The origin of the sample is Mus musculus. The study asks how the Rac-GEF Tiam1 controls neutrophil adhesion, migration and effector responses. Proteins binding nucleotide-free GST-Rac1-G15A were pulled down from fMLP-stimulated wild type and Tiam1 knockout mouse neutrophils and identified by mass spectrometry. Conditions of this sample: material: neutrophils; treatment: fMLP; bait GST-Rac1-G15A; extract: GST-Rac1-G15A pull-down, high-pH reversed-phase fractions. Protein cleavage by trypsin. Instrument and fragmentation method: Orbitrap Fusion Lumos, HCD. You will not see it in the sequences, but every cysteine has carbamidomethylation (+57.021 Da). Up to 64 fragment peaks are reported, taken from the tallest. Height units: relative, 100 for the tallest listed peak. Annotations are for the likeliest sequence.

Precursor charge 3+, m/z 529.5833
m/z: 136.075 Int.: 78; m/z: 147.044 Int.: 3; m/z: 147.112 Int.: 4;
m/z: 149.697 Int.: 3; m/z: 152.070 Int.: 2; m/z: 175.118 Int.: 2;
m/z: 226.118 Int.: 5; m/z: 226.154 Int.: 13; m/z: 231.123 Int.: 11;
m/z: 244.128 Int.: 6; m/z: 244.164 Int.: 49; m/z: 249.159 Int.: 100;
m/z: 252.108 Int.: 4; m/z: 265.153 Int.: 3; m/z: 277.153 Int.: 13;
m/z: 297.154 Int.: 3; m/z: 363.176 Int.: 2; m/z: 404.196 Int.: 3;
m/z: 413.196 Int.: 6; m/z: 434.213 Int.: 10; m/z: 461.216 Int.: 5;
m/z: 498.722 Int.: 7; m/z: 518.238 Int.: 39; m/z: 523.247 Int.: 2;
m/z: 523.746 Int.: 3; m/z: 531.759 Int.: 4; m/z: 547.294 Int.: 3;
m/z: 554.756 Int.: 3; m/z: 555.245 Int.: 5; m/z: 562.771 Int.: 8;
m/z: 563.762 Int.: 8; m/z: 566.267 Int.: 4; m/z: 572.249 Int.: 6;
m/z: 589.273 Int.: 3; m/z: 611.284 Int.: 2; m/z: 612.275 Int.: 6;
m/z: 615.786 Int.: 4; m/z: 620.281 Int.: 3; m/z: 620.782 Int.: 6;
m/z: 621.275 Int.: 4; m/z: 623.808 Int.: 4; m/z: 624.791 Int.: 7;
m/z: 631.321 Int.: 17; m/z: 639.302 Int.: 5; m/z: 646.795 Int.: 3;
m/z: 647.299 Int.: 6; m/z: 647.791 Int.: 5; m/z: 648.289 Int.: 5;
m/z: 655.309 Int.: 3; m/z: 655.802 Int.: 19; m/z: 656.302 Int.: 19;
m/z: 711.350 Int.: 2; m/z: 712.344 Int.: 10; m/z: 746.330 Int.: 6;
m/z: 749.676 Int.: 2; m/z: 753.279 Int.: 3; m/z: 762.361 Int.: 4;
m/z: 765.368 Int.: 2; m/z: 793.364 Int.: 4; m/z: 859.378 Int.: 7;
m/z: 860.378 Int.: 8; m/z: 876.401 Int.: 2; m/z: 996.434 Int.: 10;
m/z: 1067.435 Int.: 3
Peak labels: 136.08: immonium Y, 147.11: y1, 226.15: y2-H2O, 244.13: internal DK, 244.16: y2, 249.16: a2, 277.15: b2, 363.18: internal KHN(-nh3), 404.20: y3, 413.20: b7²⁺, 461.22: y4, 498.72: y9²⁺, 518.24: y5, 562.77: y10²⁺, 620.28: y11²⁺, 631.32: y6, 646.80: y12-H2O²⁺, 655.80: y12²⁺, 656.30: y12²⁺ iso1, 711.35: b6-NH3, 712.34: y13²⁺, 762.36: y7, 859.38: y8, 860.38: y8 iso1, 996.43: y9
Proposed sequence: YIADKHN(-nh3)MLGGCPK, probability 70% / other, probability 30%